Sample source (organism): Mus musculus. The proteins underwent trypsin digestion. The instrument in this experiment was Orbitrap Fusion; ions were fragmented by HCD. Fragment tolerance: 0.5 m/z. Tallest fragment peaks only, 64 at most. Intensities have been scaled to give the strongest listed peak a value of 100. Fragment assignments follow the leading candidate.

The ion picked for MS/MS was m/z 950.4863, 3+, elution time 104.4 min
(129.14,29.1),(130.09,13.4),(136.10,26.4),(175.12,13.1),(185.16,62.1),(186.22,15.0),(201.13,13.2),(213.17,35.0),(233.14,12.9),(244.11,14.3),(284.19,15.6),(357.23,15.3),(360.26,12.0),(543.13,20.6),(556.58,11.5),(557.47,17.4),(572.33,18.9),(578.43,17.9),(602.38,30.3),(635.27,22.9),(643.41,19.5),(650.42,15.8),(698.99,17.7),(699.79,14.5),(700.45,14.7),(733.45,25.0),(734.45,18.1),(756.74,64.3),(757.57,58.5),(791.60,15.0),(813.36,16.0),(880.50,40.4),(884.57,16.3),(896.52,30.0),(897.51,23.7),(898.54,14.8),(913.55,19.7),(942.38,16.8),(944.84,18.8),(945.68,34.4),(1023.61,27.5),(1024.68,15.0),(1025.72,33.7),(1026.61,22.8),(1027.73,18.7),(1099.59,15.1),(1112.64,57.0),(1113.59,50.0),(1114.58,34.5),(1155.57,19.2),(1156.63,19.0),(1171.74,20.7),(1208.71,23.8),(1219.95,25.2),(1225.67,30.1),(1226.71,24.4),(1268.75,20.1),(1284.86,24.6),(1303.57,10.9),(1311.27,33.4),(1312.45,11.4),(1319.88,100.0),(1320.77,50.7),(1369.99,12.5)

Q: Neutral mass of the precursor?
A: Neutral mass: 2848.437 Da; formula: (m/z − 1.00728) × 3.

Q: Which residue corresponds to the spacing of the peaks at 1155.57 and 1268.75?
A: That is a gap of 113.18, so it matches leucine or isoleucine (L/I) (residue mass 113.08).

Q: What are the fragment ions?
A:
360.26,y3
602.38,y6
733.45,y7
896.52,y8
1112.64,y10
1225.67,y11
791.60,y14++
1025.72,y18++
213.17,b2
284.19,b3
543.13,b10++
1155.57,b11
578.43,b11++
1268.75,b12
698.99,b13++
756.74,b14++
129.14,y1-H2O
1208.71,y11-NH3
185.16,a2
813.36,y22+++ or b15++
944.84,precursor-H2O+++
136.10,immonium Y
1113.59,y10 13C
1226.71,y11 13C

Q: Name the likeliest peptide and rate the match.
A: IVAECNAVRQALQDLLSEYMGNAGRK
Probability: 99%

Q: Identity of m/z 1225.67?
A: m/z 1225.67 is identified as y11, representing the last 11 residues (LSEYMGNAGRK), charge 1+.

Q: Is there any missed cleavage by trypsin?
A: 2, after R9 and R25.